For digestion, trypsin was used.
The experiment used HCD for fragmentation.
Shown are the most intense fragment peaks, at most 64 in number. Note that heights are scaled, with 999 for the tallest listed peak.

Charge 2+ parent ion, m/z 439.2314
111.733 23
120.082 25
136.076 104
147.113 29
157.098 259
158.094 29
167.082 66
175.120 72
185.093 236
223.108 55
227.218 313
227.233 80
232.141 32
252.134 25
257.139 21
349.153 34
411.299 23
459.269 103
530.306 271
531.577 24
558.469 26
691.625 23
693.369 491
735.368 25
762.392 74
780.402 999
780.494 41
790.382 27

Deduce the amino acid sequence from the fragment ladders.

At charge 2+, a precursor m/z of 439.2314 gives a neutral mass of 876.448 Da.

In the y series, reading runs from the C-terminus and begins at water plus a proton (19.018):
y1 175.120: +156.102 = R
y2 232.141: +57.021 = G
y4 459.269: +227.128 = possibly A + R, or L/I + N, or Q + V (order not shown)
y5 530.306: +71.037 = A
y6 693.369: +163.063 = Y
y7 780.402: +87.033 = S
The whole peptide (MH+) lies 97.05 above the last y ion, matching P

What the steps support is PSYA<227.128>GR; they leave the rest open.

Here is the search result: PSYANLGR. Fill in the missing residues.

- NL: calculated 227.127, observed 227.128
Calculated mass 876.445 Da; observed 876.448 Da.

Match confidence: confident
Matched peaks: y7 = 780.40 | y6 = 693.37 | y5 = 530.31 | a2 = 157.10 | b2 = 185.09 | immonium Y = 136.08 | y4 = 459.27 | y7-H2O = 762.39 | y1 = 175.12 | b2-H2O = 167.08 | internal-YAN = 349.15 | y2 = 232.14 | y1-NH3 = 158.09